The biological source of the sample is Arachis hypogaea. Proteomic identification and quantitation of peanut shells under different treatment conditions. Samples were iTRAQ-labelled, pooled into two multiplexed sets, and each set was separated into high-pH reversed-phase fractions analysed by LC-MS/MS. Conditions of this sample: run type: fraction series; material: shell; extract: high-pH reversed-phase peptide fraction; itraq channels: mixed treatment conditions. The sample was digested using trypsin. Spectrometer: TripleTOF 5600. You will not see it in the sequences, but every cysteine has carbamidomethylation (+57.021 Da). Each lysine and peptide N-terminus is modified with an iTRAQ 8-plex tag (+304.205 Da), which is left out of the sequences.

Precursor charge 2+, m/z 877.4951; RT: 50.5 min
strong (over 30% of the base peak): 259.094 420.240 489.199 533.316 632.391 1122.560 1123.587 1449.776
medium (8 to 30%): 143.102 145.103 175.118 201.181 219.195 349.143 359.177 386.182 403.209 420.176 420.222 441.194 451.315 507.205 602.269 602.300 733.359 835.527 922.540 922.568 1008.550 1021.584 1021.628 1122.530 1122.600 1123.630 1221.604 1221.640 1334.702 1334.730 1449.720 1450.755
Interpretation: DIVPFNFLTPMR 90%
Chemical formula: C75[13C]7H128N19[15N]O20S | Mass error: +12.4 ppm | Cleavages seen: 5 of 11 | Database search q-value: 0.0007 | Source protein: 2-hydroxyacyl-CoA lyase (Ahy_A05g023571, A0A445D4C8) | Protein positions: 371-382 | Protein's organism: Arachis hypogaea | Observed mass: 1752.976 Da | Order not fixed by the main ion series: P4-T9, P10-M11
Labelled peaks: 175.118 (y1), 403.209 (y3), 1122.560 (y9), 1221.640 (y10), 1334.730 (y11), 420.240 (b1), 533.316 (b2), 632.391 (b3), 386.182 (y3-NH3)